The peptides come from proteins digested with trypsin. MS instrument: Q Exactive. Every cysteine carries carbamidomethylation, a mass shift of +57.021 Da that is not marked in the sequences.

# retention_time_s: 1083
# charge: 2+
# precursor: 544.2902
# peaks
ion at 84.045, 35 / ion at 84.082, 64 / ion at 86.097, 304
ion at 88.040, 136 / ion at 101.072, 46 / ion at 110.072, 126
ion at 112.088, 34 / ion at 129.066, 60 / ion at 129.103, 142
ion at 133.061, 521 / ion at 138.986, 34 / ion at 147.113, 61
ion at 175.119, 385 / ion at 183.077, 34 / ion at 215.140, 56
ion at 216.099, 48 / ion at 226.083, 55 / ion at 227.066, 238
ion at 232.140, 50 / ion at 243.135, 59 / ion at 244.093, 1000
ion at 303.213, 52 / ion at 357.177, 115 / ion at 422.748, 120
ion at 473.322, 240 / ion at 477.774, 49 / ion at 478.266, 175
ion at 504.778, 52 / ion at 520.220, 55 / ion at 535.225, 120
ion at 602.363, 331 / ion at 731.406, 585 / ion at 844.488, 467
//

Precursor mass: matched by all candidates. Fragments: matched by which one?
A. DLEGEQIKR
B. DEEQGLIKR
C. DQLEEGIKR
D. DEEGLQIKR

Option C, DQLEEGIKR. Matched b and y ions: 2 for A, 2 for B, 9 for C and 2 for D.

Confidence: 99%
Labelled peaks:
244.093: b(2)
731.406: y(6)
844.488: y(7)
175.119: y(1)
602.363: y(5)
86.097: immonium L/I
473.322: y(4)
227.066: b(2)-NH3
478.266: y(8)-NH3²⁺
88.040: a(1)
422.748: y(7)²⁺
357.177: b(3)
84.082: immonium K-NH3
243.135: internal LE
215.140: internal LE-CO
226.083: b(2)-H2O
303.213: y(2)
477.774: y(8)-H2O²⁺
216.099: a(2)
101.072: immonium Q
84.045: immonium E-H2O
112.088: immonium R-NH3